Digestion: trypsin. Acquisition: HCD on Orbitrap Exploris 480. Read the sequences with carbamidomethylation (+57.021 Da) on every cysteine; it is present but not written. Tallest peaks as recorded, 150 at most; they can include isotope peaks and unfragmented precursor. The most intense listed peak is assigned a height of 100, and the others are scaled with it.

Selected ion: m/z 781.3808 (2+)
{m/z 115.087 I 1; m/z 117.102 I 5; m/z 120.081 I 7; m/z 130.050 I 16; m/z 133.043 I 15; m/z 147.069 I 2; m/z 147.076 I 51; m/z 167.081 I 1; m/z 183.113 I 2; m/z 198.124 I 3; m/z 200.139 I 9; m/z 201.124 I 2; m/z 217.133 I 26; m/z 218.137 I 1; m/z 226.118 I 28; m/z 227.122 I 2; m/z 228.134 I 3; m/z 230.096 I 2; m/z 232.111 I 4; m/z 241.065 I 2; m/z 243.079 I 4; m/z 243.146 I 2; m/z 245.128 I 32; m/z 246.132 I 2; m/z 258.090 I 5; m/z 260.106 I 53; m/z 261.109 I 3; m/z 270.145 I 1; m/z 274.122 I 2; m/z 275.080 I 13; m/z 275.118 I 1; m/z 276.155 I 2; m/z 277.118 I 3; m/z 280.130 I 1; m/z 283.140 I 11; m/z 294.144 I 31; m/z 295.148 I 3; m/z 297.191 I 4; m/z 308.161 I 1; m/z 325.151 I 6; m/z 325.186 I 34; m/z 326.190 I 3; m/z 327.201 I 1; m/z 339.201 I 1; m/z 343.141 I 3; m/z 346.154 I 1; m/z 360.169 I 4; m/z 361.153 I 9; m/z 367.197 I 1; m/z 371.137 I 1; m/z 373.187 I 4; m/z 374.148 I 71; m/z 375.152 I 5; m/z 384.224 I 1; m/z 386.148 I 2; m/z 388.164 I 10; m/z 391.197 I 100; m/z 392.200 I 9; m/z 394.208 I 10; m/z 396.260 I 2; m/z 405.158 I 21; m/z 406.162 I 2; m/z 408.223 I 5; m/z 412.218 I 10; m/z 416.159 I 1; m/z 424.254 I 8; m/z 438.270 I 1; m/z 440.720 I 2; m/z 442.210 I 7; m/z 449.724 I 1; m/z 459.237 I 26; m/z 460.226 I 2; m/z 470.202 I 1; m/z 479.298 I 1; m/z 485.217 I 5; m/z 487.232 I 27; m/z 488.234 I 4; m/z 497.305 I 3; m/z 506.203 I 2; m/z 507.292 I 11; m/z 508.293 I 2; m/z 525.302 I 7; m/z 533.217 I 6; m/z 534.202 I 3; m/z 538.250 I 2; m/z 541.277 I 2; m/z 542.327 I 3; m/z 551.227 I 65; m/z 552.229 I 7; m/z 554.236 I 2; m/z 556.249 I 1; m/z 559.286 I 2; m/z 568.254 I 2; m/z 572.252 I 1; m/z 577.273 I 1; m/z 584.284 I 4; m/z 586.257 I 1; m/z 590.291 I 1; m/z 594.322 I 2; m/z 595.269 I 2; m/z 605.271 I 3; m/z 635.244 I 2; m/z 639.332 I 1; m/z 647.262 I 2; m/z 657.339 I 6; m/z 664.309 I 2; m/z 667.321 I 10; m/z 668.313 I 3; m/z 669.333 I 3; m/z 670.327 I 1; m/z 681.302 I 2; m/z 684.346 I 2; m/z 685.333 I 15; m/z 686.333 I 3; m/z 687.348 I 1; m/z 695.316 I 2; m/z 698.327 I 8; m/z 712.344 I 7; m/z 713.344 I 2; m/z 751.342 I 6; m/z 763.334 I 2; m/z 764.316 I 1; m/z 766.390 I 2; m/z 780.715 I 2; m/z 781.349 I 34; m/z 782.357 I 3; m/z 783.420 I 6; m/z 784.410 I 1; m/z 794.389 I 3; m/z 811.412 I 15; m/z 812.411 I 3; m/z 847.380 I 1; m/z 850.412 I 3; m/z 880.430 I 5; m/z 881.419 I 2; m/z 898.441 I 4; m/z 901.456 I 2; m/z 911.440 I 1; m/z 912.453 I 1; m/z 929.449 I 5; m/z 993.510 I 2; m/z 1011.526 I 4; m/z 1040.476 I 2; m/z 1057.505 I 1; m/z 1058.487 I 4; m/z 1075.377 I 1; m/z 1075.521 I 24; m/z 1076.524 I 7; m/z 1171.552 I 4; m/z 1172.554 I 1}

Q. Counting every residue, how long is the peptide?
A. Residues: 13.

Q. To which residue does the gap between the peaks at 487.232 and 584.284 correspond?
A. Difference 97.052, in line with proline (P) (residue mass 97.053).

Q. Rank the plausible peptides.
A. VCNIPQVSICPFQ (very strong)

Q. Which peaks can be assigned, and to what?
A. {"147.076": "y1", "294.144": "y2", "391.197": "y3", "551.227": "y4", "664.309": "y5", "751.342": "y6", "850.412": "y7", "1075.521": "y9", "260.106": "b2", "374.148": "b3", "487.232": "b4", "584.284": "b5", "712.344": "b6", "811.412": "b7", "898.441": "b8", "1011.526": "b9", "1171.552": "b10", "130.050": "y1-NH3", "277.118": "y2-NH3", "373.187": "y3-H2O", "533.217": "y4-H2O", "534.202": "y4-NH3", "1057.505": "y9-H2O", "1058.487": "y9-NH3", "470.202": "b4-NH3", "695.316": "b6-NH3", "794.389": "b7-NH3", "880.430": "b8-H2O", "881.419": "b8-NH3", "993.510": "b9-H2O", "232.111": "a2", "346.154": "a3", "459.237": "a4", "684.346": "a6", "783.420": "a7", "183.113": "internal SI-H2O", "198.124": "internal PQ-CO", "200.139": "internal NI-CO", "201.124": "internal SI", "217.133": "internal PF-CO", "226.118": "internal PQ", "228.134": "internal NI", "230.096": "internal CP-CO", "245.128": "internal PF", "258.090": "internal CP", "274.122": "internal IC", "275.080": "internal CN", "325.186": "internal NIP", "339.201": "internal IPQ", "343.141": "internal SIC-H2O", "361.153": "internal SIC", "388.164": "internal CNI", "405.158": "internal CPF", "412.218": "internal PQVS", "438.270": "internal IPQV", "485.217": "internal CNIP", "525.302": "internal PQVSI", "685.333": "internal PQVSIC", "120.081": "F immonium", "133.043": "C(cam) immonium", "218.137": "internal PF-CO isotope", "227.122": "internal PQ isotope", "246.132": "internal PF isotope", "261.109": "b2 isotope", "295.148": "y2 isotope", "326.190": "internal NIP isotope", "375.152": "b3 isotope", "392.200": "y3 isotope", "406.162": "internal CPF isotope", "488.234": "b4 isotope", "552.229": "y4 isotope", "686.333": "internal PQVSIC isotope", "713.344": "b6 isotope", "812.411": "b7 isotope", "1076.524": "y9 isotope", "1172.554": "b10 isotope"}